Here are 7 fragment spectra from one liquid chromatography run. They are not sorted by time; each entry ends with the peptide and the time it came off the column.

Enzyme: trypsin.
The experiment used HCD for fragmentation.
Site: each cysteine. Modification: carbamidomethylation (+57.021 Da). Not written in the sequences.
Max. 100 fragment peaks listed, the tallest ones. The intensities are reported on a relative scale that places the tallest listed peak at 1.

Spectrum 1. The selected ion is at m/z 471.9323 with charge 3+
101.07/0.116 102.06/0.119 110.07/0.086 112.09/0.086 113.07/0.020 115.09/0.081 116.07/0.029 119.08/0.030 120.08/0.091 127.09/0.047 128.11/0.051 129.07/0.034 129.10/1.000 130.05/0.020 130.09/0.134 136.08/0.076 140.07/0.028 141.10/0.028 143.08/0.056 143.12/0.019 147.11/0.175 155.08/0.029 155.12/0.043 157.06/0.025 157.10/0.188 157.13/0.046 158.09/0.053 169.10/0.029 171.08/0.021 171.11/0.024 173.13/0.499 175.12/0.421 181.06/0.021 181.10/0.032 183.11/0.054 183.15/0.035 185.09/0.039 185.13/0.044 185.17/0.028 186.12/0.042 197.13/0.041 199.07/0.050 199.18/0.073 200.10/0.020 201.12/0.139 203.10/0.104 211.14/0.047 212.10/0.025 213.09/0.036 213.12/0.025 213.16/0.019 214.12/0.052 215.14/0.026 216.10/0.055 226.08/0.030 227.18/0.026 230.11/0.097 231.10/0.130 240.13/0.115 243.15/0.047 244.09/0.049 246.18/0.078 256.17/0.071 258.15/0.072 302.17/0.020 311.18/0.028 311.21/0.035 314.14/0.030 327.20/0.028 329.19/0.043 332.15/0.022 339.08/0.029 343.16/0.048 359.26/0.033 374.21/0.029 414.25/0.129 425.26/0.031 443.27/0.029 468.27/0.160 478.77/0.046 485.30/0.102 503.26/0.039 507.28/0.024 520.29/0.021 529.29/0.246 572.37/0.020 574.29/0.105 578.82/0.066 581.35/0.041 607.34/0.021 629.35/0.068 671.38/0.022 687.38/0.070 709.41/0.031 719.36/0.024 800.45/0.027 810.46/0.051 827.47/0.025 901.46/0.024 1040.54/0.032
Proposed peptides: {"GVTVTETQLPGRR": "very strong"}
Peak annotations: 175.12 = y1, 485.30 = y4, 243.15 = y4 2+, 414.25 = y7 2+, 478.77 = y8 2+, 529.29 = y9 2+, 578.82 = y10 2+, 629.35 = y11 2+, 157.10 = b2, 258.15 = b3, 158.09 = y1-NH3, 468.27 = y4-NH3, 581.35 = y5-NH3, 709.41 = y6-NH3, 810.46 = y7-NH3, 1040.54 = y9-NH3, 520.29 = y9-H2O 2+, 240.13 = b3-H2O, 129.10 = a2, 127.09 = internal PG-CO, 155.08 = internal PG, 173.13 = internal VT-CO, 183.11 = internal VT-H2O, 183.15 = internal LP-CO, 201.12 = internal VT, 203.10 = internal TE-CO, 211.14 = internal LP, 212.10 = internal TQ-H2O, 213.09 = internal TE-H2O, 230.11 = internal TQ, 231.10 = internal TE, 302.17 = internal TVT, 311.18 = internal PGR, 314.14 = internal TET-H2O, 332.15 = internal TET, 101.07 = imm. Q, 102.06 = imm. E, 112.09 = imm. R-NH3
Eluted at 19.6 min

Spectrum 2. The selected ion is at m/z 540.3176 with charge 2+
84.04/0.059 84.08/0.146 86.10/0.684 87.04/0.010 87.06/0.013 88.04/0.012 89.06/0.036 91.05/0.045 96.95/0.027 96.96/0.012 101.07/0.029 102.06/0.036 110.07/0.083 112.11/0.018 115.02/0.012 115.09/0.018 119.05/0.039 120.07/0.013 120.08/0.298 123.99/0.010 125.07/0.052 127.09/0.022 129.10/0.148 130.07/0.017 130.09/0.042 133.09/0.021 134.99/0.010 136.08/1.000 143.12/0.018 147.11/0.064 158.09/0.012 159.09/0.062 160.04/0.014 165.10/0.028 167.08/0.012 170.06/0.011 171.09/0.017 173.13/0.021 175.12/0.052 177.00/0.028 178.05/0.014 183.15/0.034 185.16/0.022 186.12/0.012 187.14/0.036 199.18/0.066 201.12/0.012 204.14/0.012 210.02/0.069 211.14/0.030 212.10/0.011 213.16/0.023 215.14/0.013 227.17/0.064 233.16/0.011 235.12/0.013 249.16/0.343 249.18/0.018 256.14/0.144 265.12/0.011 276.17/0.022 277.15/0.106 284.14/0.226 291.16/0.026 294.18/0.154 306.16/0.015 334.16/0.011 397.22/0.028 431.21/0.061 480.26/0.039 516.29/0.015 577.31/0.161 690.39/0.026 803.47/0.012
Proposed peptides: {"YLILPWFK": "very strong"}
Peak annotations: 147.11 = y1, 294.18 = y2, 480.26 = y3, 577.31 = y4, 690.39 = y5, 803.47 = y6, 277.15 = b2, 129.10 = y1-H2O, 130.09 = y1-NH3, 276.17 = y2-H2O, 249.16 = a2, 183.15 = internal LP-CO, 199.18 = internal LI-CO, 211.14 = internal LP, 227.17 = internal LI, 256.14 = internal PW-CO, 284.14 = internal PW, 306.16 = internal WF-CO, 334.16 = internal WF, 397.22 = internal LPW, 431.21 = internal PWF, 84.08 = imm. K-NH3, 86.10 = imm. L/I, 120.08 = imm. F, 136.08 = imm. Y, 159.09 = imm. W
Eluted at 67.5 min

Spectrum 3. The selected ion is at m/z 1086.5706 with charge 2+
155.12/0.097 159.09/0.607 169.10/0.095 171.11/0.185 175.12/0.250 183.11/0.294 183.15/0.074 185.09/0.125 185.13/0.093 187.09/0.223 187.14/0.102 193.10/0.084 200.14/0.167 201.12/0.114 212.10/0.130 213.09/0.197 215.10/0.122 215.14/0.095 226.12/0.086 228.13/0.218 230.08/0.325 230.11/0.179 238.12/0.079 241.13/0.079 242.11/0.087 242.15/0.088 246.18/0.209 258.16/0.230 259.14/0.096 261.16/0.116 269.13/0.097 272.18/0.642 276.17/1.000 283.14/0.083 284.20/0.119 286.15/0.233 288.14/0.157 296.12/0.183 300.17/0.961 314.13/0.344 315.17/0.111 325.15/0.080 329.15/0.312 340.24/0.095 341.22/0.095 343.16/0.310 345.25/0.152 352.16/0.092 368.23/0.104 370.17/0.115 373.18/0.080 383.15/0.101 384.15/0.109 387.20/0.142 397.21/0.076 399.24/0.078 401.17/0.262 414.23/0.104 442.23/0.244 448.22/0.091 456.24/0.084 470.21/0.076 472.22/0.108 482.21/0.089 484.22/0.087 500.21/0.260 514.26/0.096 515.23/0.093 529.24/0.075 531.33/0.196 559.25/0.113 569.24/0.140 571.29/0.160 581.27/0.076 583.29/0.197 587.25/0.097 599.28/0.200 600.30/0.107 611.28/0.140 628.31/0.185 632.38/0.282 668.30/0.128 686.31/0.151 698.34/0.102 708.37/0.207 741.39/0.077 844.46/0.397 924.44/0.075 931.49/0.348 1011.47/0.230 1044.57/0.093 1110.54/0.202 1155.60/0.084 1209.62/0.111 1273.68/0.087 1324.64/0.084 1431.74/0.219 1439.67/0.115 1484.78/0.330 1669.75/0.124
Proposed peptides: {"IWVDNISATQISPDTWVVK": "very strong"}
Peak annotations: 246.18 = y2, 345.25 = y3, 531.33 = y4, 632.38 = y5, 844.46 = y7, 931.49 = y8, 1044.57 = y9, 1273.68 = y11, 1431.74 = y13, 300.17 = b2, 399.24 = b3, 514.26 = b4, 628.31 = b5, 741.39 = b6, 1155.60 = y10-NH3, 611.28 = b5-NH3, 272.18 = a2, 296.12 = internal PDT-H2O, 314.13 = internal PDT, 315.17 = internal NIS, 329.15 = internal VDN, 343.16 = internal DNI, 387.20 = internal TWV, 414.23 = internal ATQI, 442.23 = internal VDNI, 500.21 = internal PDTW, 515.23 = internal WVDN, 599.28 = internal PDTWV, 159.09 = imm. W
Probably mixed in: GILGYTEDDVVSTDFIGDTR, charge 2, m/z 1087.02; its peaks: 171.11 = b2, 175.12 = y1, 276.17 = y2, 284.20 = b3, 341.22 = b4, 448.22 = y4, 708.37 = y6, 924.44 = y8, 1011.47 = y9, 1110.54 = y10, 1209.62 = y11, 1324.64 = y12, 1439.67 = y13, 1669.75 = y15
Eluted at 65.6 min

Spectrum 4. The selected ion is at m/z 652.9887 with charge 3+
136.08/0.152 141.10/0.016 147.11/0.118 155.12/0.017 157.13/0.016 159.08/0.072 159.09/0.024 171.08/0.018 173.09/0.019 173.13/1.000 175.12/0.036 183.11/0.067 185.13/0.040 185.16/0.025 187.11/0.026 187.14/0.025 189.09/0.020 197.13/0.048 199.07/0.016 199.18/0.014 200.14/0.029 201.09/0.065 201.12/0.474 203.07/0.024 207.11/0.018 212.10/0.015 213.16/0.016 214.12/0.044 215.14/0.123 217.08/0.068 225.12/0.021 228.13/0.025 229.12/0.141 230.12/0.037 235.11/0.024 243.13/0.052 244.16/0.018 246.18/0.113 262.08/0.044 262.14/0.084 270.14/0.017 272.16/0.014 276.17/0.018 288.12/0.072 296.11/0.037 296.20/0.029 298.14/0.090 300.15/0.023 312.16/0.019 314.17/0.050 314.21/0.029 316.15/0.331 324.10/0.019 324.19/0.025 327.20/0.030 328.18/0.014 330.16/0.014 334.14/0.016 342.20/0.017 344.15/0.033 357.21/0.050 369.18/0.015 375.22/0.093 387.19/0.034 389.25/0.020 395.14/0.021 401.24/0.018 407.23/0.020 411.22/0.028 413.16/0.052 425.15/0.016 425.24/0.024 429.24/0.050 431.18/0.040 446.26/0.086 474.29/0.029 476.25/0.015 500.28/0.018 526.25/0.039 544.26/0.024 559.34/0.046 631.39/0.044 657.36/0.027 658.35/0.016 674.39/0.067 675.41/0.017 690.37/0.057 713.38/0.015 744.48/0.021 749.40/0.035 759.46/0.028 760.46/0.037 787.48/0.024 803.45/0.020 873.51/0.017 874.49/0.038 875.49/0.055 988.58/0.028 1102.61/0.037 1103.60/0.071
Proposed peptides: {"ELVTCYAESTLSEVIDK": "very strong"}
Peak annotations: 147.11 = y1, 262.14 = y2, 375.22 = y3, 474.29 = y4, 690.37 = y6, 803.45 = y7, 243.13 = b2, 342.20 = b3, 357.21 = y3-H2O, 225.12 = b2-H2O, 324.19 = b3-H2O, 425.24 = b4-H2O, 215.14 = a2, 314.21 = a3, 136.08 = imm. Y
Probably mixed in: SLDLDSIIAEVK, charge 2, m/z 651.86; its peaks: 201.12 = b2, 246.18 = y2, 316.15 = b3, 429.24 = b4, 446.26 = y4, 544.26 = b5, 559.34 = y5, 759.46 = y7, 874.49 = y8
Eluted at 64.9 min

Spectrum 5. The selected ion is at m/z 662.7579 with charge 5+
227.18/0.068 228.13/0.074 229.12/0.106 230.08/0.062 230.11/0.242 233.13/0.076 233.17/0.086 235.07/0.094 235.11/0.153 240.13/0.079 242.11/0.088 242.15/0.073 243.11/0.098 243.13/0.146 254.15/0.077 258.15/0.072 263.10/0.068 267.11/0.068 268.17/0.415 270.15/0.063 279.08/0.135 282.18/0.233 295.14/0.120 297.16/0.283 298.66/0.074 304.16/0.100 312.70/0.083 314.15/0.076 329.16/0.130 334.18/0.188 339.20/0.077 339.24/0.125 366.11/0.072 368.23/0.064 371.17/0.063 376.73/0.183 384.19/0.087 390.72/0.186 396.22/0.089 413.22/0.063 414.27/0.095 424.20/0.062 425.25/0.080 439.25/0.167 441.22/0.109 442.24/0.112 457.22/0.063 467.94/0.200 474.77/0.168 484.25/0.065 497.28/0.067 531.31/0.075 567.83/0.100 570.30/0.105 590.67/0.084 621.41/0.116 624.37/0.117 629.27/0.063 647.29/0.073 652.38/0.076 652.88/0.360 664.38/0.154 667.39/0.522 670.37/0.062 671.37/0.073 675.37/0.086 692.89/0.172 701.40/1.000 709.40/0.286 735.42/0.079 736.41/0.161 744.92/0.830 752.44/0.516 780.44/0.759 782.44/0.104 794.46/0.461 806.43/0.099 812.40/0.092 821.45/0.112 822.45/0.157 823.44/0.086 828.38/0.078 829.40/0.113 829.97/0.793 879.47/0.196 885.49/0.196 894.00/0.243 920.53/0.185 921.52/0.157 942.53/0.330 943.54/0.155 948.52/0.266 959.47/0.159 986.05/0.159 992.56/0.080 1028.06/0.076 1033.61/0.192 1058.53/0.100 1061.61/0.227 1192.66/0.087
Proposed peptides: {"GDRLPLGAPALMM[Oxidation]SPQAVSPGLVRPDLLHER": "strong", "GDRLPLGAPALM[Oxidation]MSPQAVSPGLVRPDLLHER": "very weak"}
Positional isomers that this scan does not fully resolve.
Peak annotations for the first candidate: 304.16 = y2, 441.22 = y3, 667.39 = y5, 879.47 = y7, 567.83 = y9 2+, 624.37 = y10 2+, 652.88 = y11 2+, 701.40 = y12 2+, 467.94 = y12 3+, 744.92 = y13 2+, 794.46 = y14 2+, 829.97 = y15 2+, 894.00 = y16 2+, 942.53 = y17 2+, 986.05 = y18 2+, 329.16 = b3, 442.24 = b4, 270.15 = b5 2+, 652.38 = b6, 709.40 = b7, 780.44 = b8, 390.72 = b8 2+, 439.25 = b9 2+, 948.52 = b10, 474.77 = b10 2+, 1061.61 = b11, 531.31 = b11 2+, 1192.66 = b12, 424.20 = y3-NH3, 692.89 = y12-NH3 2+, 736.41 = y13-NH3 2+, 885.49 = y16-NH3 2+, 752.44 = a8, 920.53 = a10, 1033.61 = a11, 227.18 = internal LL, 229.12 = internal DL, 235.07 = internal M[Oxidation]S, 240.13 = internal APA, 242.11 = internal SPG, 242.15 = internal LGA, 258.15 = internal AVS, 267.11 = internal HE, 268.17 = internal PLG, 279.08 = internal MM[Oxidation], 282.18 = internal PAL, 297.16 = internal PQA, 339.20 = internal PLGA, 366.11 = internal MM[Oxidation]S, 384.19 = internal SPQA, 396.22 = internal PQAV, 413.22 = internal PALM, 647.29 = internal PALMM[Oxidation]S
Eluted at 56.7 min

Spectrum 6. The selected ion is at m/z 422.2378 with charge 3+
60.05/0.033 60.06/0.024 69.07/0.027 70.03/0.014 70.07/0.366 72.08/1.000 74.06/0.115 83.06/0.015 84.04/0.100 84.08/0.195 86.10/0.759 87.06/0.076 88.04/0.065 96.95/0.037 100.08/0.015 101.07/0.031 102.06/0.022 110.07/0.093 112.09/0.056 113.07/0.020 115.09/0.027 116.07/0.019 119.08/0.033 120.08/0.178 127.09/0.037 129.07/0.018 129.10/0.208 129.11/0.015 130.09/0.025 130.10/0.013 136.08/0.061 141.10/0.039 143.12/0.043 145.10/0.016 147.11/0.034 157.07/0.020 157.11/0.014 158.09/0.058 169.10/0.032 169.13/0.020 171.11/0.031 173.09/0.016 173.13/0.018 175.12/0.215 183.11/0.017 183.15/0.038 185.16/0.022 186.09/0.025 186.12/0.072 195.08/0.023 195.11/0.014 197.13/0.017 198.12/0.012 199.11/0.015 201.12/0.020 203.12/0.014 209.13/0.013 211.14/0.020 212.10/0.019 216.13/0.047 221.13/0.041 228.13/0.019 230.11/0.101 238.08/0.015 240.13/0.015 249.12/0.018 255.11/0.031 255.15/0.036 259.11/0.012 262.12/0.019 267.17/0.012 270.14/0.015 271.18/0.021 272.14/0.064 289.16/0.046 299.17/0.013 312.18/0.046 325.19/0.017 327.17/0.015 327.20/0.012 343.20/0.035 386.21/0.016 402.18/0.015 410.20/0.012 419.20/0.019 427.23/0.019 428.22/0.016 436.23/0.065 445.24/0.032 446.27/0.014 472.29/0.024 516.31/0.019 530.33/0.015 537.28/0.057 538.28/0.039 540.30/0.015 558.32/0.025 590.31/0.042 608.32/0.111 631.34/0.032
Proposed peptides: {"SKTQLVATFNR": "very strong"}
Peak annotations: 175.12 = y1, 289.16 = y2, 436.23 = y3, 537.28 = y4, 608.32 = y5, 216.13 = b2, 445.24 = b4, 558.32 = b5, 157.11 = y1-H2O, 158.09 = y1-NH3, 272.14 = y2-NH3, 419.20 = y3-NH3, 590.31 = y5-H2O, 198.12 = b2-H2O, 199.11 = b2-NH3, 299.17 = b3-H2O, 427.23 = b4-H2O, 428.22 = b4-NH3, 60.05 = a1, 530.33 = a5, 143.12 = internal VA-CO, 145.10 = internal AT-CO, 171.11 = internal VA, 173.09 = internal AT, 212.10 = internal TQ-H2O, 221.13 = internal TF-CO, 230.11 = internal TQ, 249.12 = internal TF, 262.12 = internal FN, 325.19 = internal TQL-H2O, 343.20 = internal TQL, 72.08 = imm. V, 74.06 = imm. T, 84.04 = imm. Q-NH3, 84.08 = imm. K-NH3, 86.10 = imm. L/I, 87.06 = imm. N, 101.07 = imm. Q, 112.09 = imm. R-NH3, 120.08 = imm. F, 129.11 = imm. R
Eluted at 19.5 min

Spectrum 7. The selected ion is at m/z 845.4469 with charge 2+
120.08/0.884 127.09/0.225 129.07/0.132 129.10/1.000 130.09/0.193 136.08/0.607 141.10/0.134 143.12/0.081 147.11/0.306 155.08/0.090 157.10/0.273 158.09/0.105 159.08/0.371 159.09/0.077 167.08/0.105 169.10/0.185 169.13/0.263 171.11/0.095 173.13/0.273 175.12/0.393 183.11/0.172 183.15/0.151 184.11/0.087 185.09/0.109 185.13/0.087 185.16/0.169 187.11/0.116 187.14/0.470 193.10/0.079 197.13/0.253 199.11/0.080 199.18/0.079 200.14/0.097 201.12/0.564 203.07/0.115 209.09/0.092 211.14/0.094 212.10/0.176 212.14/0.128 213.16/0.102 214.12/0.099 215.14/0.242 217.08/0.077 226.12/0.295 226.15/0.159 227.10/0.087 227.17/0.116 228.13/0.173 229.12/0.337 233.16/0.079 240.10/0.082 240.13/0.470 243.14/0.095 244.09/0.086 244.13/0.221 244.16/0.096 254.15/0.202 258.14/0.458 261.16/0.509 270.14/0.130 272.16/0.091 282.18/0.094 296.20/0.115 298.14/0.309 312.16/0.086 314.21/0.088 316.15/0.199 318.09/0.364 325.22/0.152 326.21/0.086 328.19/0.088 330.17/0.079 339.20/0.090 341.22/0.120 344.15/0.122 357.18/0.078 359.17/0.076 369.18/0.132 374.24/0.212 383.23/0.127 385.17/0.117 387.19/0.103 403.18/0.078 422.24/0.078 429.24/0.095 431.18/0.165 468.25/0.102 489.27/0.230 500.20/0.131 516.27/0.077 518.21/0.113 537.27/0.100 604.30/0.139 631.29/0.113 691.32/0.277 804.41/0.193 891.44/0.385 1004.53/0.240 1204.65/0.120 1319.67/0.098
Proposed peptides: {"VGTLDSLLSLSDDLNK": "very strong"}
Peak annotations: 147.11 = y1, 261.16 = y2, 374.24 = y3, 489.27 = y4, 604.30 = y5, 691.32 = y6, 804.41 = y7, 891.44 = y8, 1004.53 = y9, 1204.65 = y11, 1319.67 = y12, 157.10 = b2, 258.14 = b3, 130.09 = y1-NH3, 244.13 = y2-NH3, 240.13 = b3-H2O, 468.25 = b5-H2O, 129.10 = a2, 254.15 = internal GTL-H2O, 272.16 = internal GTL, 296.20 = internal SLL-H2O, 298.14 = internal LDS-H2O, 312.16 = internal TLD-H2O, 314.21 = internal SLL, 316.15 = internal LDS, 318.09 = internal SDD, 330.17 = internal TLD, 387.19 = internal GTLD, 403.18 = internal SLSD, 429.24 = internal LDSL, 431.18 = internal LSDD
Eluted at 66.3 min